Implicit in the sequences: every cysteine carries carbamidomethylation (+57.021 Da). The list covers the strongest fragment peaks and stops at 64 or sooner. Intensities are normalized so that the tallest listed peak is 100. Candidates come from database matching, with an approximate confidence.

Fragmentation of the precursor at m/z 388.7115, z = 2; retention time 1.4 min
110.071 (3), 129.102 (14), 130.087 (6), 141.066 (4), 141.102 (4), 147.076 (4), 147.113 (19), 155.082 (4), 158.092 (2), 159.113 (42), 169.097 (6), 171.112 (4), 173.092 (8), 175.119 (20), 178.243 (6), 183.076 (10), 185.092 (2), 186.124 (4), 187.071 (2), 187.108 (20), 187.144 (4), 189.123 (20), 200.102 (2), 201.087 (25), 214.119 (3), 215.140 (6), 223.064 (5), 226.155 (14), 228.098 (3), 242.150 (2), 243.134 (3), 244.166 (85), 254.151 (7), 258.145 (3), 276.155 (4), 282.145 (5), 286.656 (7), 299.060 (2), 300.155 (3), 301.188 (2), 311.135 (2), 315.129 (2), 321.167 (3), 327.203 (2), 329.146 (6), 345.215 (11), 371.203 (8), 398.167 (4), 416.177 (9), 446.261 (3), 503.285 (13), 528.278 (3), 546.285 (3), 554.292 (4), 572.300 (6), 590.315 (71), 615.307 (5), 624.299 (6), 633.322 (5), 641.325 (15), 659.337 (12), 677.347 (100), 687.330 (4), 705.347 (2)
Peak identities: 677.347 = y7, 244.166 = y2, 590.315 = y6, 159.113 = a2, 187.108 = b2, 147.113 = y1, 226.155 = y2-H2O, 129.102 = y1-H2O, 503.285 = y5, 659.337 = y7-H2O, 345.215 = y3, 286.656 = y6-H2O 2+, 130.087 = y1-NH3, 572.300 = y6-H2O, 169.097 = b2-H2O, 282.145 = int. TTP-H2O, 300.155 = int. TTP, 446.261 = y4, 327.203 = y3-H2O
First choice: VSSGTTPK, near certain, 99%
Modifications: none; Calculated monoisotopic mass: 775.4076 Da; Error: +1.1 ppm; Intensity explained: 64%; Bond coverage: 7 of 7; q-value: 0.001; Observed mass: 775.408 Da; Specificity: one end was not made by the enzyme; Residues the ladder does not order: none

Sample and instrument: Organism of origin: Moorella thermoacetica ATCC 39073. Experimental condition: strain: ATCC 39073. The proteins underwent trypsin digestion. Data were collected with HCD fragmentation on Orbitrap Fusion Lumos.